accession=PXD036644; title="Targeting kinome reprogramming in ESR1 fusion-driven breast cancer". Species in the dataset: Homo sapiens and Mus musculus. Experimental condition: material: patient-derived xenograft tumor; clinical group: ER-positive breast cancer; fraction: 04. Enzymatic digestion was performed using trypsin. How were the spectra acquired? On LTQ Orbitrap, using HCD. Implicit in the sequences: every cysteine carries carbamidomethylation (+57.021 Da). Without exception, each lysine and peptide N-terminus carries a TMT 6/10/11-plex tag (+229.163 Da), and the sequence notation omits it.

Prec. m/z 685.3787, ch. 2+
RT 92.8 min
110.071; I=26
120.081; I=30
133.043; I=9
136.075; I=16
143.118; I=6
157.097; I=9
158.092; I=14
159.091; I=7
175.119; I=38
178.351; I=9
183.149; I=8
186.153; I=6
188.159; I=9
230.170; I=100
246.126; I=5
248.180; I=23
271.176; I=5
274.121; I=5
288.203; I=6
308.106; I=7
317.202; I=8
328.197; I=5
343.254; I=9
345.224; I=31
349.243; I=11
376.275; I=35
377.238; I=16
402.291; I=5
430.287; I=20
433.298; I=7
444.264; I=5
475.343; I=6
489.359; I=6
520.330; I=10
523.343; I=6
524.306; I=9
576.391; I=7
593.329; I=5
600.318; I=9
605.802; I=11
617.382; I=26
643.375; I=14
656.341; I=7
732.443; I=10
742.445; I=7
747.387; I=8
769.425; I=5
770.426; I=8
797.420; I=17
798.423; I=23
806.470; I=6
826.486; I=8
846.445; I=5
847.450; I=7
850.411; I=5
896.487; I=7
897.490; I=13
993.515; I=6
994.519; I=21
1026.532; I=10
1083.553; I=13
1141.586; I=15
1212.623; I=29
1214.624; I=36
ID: FFCIVEGLR
Reliability: almost certain, 99%
Theoretical neutral mass: 1368.7427 Da | Error: +0.1 ppm | Backbone bonds with an ion: 7 of 8 | Source protein: Protein diaphanous homolog 3 (DIAPH3, Q9NSV4) | Order not fixed by the main ion series: C3-I4
Identified fragments:
120.081 → imm F
133.043 → imm C(cam)
158.092 → y1-NH3
175.119 → y1
230.170 → intact tag
271.176 → y2-NH3
288.203 → y2
328.197 → y3-NH3
345.224 → y3
349.243 → a1
377.238 → b1
524.306 → b2
656.341 → a3
769.425 → a4
797.420 → b4
846.445 → y7
896.487 → b5
993.515 → y8